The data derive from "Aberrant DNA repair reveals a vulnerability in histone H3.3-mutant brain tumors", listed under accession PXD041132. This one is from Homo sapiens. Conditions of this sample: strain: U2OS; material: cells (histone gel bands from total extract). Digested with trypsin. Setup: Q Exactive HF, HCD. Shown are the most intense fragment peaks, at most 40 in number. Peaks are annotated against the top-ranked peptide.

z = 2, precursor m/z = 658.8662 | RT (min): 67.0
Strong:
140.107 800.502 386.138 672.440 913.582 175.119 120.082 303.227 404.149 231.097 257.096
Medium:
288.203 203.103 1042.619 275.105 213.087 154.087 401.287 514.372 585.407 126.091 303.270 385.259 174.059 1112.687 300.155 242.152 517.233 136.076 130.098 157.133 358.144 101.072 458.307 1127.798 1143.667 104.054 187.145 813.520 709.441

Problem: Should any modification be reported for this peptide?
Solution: Yes. Present: acetylation on the N-terminus.

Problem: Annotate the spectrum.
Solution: 175.119 is y1 +R, 288.203 is y2 +L, 401.287 is y3 +L, 514.372 is y4 +L, 585.407 is y5 +A, 672.440 is y6 +S, 800.502 is y7 +Q, 913.582 is y8 +L, 1042.619 is y9 +E, 1143.667 is y10 +T, 174.059 is b1 +(+42.01)-M, 275.105 is b2 +T, 404.149 is b3 +E, 517.233 is b4 +L, 257.096 is b2-H2O, 386.138 is b3-H2O, 203.103 is int TE-CO, 213.087 is int TE-H2O, 231.097 is int TE, 242.152 is int LQ, 101.072 is imm. Q, 104.054 is imm. M

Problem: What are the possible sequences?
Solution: (+42.01)-MTELQSALLLR (near certain, 99%)

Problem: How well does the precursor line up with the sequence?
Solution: The m/z should be 658.8658 in theory, so the error is +0.7 ppm.

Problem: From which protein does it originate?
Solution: Ubiquitin-conjugating enzyme E2 G1 (UBE2G1, P62253), residues 1 to 11.

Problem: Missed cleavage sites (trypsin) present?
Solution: No site was missed.